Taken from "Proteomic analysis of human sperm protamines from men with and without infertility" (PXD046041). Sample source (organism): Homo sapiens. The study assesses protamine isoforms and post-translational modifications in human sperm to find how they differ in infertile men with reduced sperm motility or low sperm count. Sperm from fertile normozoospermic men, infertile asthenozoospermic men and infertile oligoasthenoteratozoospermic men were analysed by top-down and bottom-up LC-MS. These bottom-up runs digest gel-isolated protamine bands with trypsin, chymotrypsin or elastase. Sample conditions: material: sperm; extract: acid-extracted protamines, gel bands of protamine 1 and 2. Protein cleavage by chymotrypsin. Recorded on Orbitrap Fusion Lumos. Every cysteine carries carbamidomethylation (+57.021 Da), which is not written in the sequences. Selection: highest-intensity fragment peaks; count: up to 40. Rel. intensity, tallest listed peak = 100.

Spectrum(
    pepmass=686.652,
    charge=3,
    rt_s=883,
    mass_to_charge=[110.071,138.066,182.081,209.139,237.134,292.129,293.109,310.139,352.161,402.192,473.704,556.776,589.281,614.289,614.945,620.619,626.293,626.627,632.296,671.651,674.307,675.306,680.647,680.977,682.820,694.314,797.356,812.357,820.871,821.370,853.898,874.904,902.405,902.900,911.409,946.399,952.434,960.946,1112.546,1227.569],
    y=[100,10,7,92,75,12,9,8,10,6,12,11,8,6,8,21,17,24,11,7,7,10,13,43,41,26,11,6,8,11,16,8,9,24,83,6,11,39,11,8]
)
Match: HVDINDHDW[+15.9949]TRKSQQY (65%)
Precursor neutral mass: 2056.934 Da
Annotated peaks: immonium H 110.071; y1 182.081; a2 209.139; b2 237.134; y2-H2O 292.129; y2-NH3 293.109; y2 310.139; b3 352.161; b8²⁺ 473.704; y8²⁺ 556.776; y9²⁺ 614.289; y10-NH3²⁺ 674.307; p-H2O³⁺ 680.647; p-NH3³⁺ 680.977; y10²⁺ 682.820; b6 694.314; y12²⁺ 797.356; y13²⁺ 853.898; b14²⁺ 874.904; y14-H2O²⁺ 902.405; y14-NH3²⁺ 902.900; y14²⁺ 911.409; b8 946.399; y15-NH3²⁺ 952.434; y15²⁺ 960.946; y8 1112.546; y9 1227.569